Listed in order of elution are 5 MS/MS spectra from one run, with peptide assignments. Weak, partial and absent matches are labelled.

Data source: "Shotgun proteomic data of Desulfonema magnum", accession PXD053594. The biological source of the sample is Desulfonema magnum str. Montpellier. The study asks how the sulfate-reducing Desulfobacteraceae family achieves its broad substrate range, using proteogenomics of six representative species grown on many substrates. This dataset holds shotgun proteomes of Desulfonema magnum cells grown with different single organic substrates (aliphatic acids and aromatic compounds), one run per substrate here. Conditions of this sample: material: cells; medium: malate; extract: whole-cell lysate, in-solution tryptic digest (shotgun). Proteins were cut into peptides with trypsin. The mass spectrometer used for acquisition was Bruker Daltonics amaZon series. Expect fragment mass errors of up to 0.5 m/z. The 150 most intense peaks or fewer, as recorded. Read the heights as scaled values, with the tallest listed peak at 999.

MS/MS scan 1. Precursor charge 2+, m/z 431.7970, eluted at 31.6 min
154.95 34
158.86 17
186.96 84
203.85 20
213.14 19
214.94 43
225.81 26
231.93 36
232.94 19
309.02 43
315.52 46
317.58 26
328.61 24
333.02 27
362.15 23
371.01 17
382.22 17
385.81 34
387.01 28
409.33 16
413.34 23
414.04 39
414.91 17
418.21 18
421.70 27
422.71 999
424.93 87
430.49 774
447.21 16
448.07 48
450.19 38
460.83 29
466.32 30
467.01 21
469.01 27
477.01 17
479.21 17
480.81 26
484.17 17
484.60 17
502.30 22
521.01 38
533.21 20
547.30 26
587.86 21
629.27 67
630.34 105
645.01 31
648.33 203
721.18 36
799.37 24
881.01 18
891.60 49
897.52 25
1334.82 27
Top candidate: unassigned
Observed mass: 861.579 Da

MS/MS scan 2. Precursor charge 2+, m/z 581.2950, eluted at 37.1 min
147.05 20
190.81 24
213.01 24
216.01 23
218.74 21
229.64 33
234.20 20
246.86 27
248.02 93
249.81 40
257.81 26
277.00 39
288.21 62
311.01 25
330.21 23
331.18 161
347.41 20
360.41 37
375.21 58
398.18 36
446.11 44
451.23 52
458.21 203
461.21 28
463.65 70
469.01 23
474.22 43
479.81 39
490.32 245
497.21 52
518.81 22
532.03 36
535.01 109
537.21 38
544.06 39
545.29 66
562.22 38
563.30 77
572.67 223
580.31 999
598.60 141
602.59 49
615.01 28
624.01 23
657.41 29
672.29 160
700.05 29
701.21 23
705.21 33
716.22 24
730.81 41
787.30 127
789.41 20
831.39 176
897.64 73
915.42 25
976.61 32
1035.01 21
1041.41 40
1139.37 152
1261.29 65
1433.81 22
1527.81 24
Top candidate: VFKDPEDPSK
Confidence: 99%
Alternative assignments: none found
Observed mass: 1160.575 Da
Peaks accounted for: [(147.05, "y1"), (234.20, "y2"), (331.18, "y3"), (446.11, "y4"), (288.21, "y5^2"), (672.29, "y6"), (787.30, "y7"), (915.42, "y8"), (458.21, "y8^2"), (532.03, "y9^2"), (375.21, "b3"), (490.32, "b4"), (716.22, "b6"), (831.39, "b7"), (347.41, "a3"), (572.67, "prec-H2O^2")]

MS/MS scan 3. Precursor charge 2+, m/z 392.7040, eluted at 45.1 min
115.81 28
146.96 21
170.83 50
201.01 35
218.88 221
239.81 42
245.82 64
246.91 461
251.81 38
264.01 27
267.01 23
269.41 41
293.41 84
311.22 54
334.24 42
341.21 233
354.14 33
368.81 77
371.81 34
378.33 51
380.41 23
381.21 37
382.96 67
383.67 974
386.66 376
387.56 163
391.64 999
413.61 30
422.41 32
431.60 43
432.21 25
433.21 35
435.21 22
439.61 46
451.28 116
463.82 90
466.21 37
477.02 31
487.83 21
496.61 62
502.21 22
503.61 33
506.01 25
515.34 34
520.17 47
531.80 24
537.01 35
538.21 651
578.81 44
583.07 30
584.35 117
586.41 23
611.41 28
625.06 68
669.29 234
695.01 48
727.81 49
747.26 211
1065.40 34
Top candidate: FVSPHTP
Confidence: 30%
Alternative assignments: none found
Observed mass: 783.393 Da
Peaks accounted for: [(354.14, "y3"), (451.28, "y4"), (538.21, "y5"), (246.91, "b2"), (334.24, "b3"), (669.29, "b6"), (433.21, "y4-H2O"), (520.17, "y5-H2O"), (218.88, "a2"), (383.67, "prec-H2O^2")]

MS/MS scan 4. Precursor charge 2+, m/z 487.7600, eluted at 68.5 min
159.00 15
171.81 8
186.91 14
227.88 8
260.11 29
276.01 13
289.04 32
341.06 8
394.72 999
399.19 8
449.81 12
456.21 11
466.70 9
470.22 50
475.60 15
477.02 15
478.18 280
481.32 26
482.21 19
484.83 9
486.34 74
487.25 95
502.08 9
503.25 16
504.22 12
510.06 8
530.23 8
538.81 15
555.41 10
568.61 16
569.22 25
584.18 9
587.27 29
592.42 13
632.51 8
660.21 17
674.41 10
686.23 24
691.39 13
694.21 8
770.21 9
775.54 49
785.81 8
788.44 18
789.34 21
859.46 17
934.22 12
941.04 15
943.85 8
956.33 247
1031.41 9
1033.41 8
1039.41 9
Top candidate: DAPGFVVNR
Confidence: 85%
Alternative assignments: none found
Observed mass: 973.505 Da
Peaks accounted for: [(289.04, "y2"), (394.72, "y7^2"), (587.27, "b6"), (686.23, "b7"), (569.22, "b6-H2O")]

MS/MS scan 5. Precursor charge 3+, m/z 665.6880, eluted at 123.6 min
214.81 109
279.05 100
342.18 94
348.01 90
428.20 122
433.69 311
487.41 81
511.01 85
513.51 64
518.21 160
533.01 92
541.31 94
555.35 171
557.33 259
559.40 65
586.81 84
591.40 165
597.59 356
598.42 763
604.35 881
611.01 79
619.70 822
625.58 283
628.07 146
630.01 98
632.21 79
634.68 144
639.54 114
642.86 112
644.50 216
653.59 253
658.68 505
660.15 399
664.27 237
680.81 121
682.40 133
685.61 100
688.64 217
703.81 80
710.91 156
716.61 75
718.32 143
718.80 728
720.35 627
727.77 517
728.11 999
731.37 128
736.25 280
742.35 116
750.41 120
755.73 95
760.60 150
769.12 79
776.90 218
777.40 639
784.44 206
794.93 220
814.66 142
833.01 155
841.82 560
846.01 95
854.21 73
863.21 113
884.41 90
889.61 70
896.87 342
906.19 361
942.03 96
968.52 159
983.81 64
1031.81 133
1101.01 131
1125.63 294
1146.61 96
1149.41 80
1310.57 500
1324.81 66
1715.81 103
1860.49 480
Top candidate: IAQDLDVNIFHTAPTAIR
Confidence: 95%
Alternative assignments: none found
Observed mass: 1994.042 Da
Peaks accounted for: [(557.33, "y5"), (433.69, "y8^2"), (728.11, "y13^2"), (784.44, "y14^2"), (841.82, "y15^2"), (906.19, "y16^2"), (604.35, "y16^3"), (428.20, "b4"), (214.81, "b4^2"), (541.31, "b5"), (720.35, "b13^2"), (854.21, "b16^2"), (342.18, "y3-NH3"), (833.01, "y15-H2O^2"), (710.91, "b13-H2O^2")]